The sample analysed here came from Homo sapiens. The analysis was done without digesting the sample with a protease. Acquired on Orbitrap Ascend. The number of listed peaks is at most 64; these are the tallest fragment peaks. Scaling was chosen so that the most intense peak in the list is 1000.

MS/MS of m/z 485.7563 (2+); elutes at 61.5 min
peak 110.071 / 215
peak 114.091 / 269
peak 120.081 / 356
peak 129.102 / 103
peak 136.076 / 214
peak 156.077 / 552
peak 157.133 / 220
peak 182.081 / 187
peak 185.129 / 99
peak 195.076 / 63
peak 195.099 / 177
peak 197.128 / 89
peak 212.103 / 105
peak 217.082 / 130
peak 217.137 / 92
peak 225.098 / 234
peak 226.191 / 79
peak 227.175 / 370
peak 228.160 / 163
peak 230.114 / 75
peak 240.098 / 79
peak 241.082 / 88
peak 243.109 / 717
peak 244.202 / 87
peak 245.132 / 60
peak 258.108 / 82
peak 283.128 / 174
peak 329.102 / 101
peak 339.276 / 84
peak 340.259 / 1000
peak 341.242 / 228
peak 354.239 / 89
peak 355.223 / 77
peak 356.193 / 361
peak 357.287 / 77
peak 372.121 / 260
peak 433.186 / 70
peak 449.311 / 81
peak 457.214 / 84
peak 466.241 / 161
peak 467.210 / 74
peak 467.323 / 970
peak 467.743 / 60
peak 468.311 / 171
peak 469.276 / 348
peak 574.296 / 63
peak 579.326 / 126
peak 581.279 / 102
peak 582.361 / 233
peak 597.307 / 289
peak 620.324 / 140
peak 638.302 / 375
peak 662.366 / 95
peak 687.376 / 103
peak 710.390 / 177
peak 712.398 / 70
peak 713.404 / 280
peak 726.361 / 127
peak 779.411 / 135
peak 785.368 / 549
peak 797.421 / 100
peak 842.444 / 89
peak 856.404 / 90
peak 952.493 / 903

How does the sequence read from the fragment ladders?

The precursor, m/z 485.7563 with charge state 2+, has neutral mass 969.498 Da.

Beginning at water plus a proton (19.018), read the y ions from the C-terminus:
y1 156.077: +137.059 = H
y2 243.109: +87.032 = S
y3 356.193: +113.084 = L/I
y4 469.276: +113.083 = L/I
y5 582.361: +113.085 = L/I
y6 713.404: +131.043 = M
y7 842.444: +129.040 = E
Intact peptide (MH+) less the final y ion: 128.06 = Q

The matching sequence is QEMLIISH, which has a calculated mass of 969.495 Da. Note that the steps do not separate L from I.

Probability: 99%
Ion assignments: 156.077 [y1]; 243.109 [y2]; 356.193 [y3]; 469.276 [y4]; 582.361 [y5]; 713.404 [y6]; 842.444 [y7]; 258.108 [b2]; 225.098 [y2-H2O]; 240.098 [b2-H2O]; 241.082 [b2-NH3]; 372.121 [b3-NH3]; 597.307 [b5-H2O]; 710.390 [b6-H2O]; 797.421 [b7-H2O]; 230.114 [a2]; 340.259 [LII internal]; 110.071 [imm. H]